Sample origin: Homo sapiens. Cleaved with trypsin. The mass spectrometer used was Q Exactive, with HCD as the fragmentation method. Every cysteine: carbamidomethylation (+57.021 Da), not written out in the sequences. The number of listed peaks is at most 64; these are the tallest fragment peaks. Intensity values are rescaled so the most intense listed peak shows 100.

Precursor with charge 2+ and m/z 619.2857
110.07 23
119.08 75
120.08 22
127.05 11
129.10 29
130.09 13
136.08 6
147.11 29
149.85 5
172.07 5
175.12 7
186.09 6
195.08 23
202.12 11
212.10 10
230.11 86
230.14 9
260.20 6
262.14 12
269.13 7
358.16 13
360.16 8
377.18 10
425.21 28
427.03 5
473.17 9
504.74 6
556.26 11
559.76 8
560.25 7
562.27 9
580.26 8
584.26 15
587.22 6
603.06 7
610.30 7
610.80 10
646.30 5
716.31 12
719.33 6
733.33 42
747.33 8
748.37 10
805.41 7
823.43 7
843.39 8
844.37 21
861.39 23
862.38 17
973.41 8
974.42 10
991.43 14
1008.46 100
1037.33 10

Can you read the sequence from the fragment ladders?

Precursor m/z = 619.2857, charge = 2+, neutral mass = 1236.557 Da.

Series: y; read from: C-terminus; start: water plus a proton (19.018):
y1 147.11: +128.09 = K
y2 262.14: +115.03 = D
y3 425.21: +163.07 = Y
y4 562.27: +137.06 = H
y6 733.33: +171.06 = a gap that fits G + N (order open)
y7 861.39: +128.06 = Q
y8 1008.46: +147.07 = F
Step from the last y ion to MH+: 229.10 = a gap that fits Q + T (order open)

Reading the b ions from the N-terminus, with a proton (1.007) as the start:
b2 230.11: +229.10 = a gap that fits Q + T (order open)
b3 377.18: +147.07 = F

Partial sequence: [229.10 Da]FQ[171.06 Da]HYDK.

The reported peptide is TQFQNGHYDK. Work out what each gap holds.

TQ weighs 229.106, for the gap of 229.10.
NG weighs 171.064, for the gap of 171.06.
The whole peptide comes to 1236.552 Da, against 1236.557 measured.

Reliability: 0.99
Labelled peaks:
147.11 → y1 +K
262.14 → y2 +D
425.21 → y3 +Y
562.27 → y4 +H
733.33 → y6 +NG
861.39 → y7 +Q
1008.46 → y8 +F
504.74 → y8²⁺
230.11 → b2 +TQ
377.18 → b3 +F
129.10 → y1-H2O
130.09 → y1-NH3
716.31 → y6-NH3
843.39 → y7-H2O
844.37 → y7-NH3
991.43 → y8-NH3
559.76 → y9-H2O²⁺
560.25 → y9-NH3²⁺
212.10 → b2-H2O
360.16 → b3-NH3
202.12 → a2
172.07 → int NG
358.16 → int GHY
110.07 → imm. H
120.08 → imm. F
136.08 → imm. Y